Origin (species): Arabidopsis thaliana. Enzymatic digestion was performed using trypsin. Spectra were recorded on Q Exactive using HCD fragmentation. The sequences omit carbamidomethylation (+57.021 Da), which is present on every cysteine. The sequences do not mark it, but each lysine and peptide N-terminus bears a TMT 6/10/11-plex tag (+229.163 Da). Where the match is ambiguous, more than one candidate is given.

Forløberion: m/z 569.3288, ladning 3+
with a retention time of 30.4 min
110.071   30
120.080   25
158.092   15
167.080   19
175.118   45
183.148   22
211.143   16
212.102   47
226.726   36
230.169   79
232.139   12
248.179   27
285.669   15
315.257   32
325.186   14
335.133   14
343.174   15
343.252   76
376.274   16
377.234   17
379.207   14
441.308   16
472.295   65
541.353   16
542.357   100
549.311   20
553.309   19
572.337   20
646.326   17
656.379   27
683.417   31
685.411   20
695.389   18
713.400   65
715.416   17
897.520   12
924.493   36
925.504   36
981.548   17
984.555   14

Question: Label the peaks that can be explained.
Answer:
ion	m/z
y1	175.118
y5(2+)	285.669
y6	683.417
b1	343.252
b2	472.295
b4	656.379
b5	713.400
b7	924.493
y1-NH3	158.092
y3-NH3	343.174
y5-NH3	553.309
b5-H2O	695.389
a1	315.257
a3	541.353
a5	685.411
internal-LP-CO	183.148
internal-LP	211.143
internal-PN	212.102
internal-PLN	325.186
cleaved tag	230.169
b7 13C	925.504

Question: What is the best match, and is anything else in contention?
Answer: LEPSGPNVLPLNAR
ID confidence: high